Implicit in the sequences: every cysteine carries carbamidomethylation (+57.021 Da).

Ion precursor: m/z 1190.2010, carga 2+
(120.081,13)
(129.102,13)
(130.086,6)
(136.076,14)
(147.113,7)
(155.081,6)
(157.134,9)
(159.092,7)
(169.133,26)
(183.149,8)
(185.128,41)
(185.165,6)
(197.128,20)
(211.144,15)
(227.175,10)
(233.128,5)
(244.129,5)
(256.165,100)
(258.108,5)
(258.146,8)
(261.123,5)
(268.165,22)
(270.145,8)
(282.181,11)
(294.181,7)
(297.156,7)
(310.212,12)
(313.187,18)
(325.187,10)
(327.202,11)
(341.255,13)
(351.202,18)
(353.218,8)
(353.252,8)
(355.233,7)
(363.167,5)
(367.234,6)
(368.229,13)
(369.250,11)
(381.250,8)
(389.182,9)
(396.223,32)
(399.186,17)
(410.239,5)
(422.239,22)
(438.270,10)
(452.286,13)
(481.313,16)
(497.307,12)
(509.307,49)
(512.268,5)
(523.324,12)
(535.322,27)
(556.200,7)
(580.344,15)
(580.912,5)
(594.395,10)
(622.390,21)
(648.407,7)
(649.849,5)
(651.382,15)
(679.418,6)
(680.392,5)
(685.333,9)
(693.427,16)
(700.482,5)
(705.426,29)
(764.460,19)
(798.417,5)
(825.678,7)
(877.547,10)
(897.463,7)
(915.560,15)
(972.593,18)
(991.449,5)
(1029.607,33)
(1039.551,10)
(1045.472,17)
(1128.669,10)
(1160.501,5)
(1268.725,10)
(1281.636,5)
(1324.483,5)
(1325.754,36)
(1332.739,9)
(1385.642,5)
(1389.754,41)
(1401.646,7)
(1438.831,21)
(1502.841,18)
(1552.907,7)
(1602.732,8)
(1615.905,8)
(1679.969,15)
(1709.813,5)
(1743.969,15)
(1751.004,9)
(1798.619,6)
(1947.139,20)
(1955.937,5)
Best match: LAALPVAGALIGGM[Oxidation]VGGPIGLLAGFK, probability 99%
Chemical formula: C111H187N27O28S
Precursor mass error: +4.8 ppm
Share of listed intensity explained: 60%
Taxon: Homo sapiens
Measured neutral mass: 2378.387 Da
Peak identities: 147.113: y(1)+, 294.181: y(2)+, 351.202: y(3)+, 422.239: y(4)+, 535.322: y(5)+, 648.407: y(6)+, 705.426: y(7)+, 915.560: y(9)+, 972.593: y(10)+, 1029.607: y(11)+, 1128.669: y(12)+, 1332.739: y(14)+, 1389.754: y(15)+, 1502.841: y(16)+, 1615.905: y(17)+, 1743.969: y(19)+, 185.128: b(2)+, 256.165: b(3)+, 369.250: b(4)+, 693.427: b(8)+, 764.460: b(9)+, 877.547: b(10)+, 129.102: y(1)-H2O+, 130.086: y(1)-NH3+, 1268.725: y(14)-CH4SO+, 1325.754: y(15)-CH4SO+, 1438.831: y(16)-CH4SO+, 1947.139: y(22)-CH4SO+, 157.134: a(2)+, 341.255: a(4)+, 268.165: internal PVA, 282.181: internal ALP, 310.212: internal LPV, 313.187: internal AGAL, 325.187: internal PVAG, 353.218: internal AALP, 355.233: internal GALI, 381.250: internal ALPV, 396.223: internal PVAGA, 509.307: internal PVAGAL, 120.081: imm(F)

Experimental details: The specimen is from Homo sapiens. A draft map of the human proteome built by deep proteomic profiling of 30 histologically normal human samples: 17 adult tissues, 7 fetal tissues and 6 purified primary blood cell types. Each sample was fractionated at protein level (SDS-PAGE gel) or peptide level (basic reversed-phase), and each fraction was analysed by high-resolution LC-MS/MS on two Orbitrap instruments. Proteolysis was carried out with trypsin. The fragmentation method was HCD.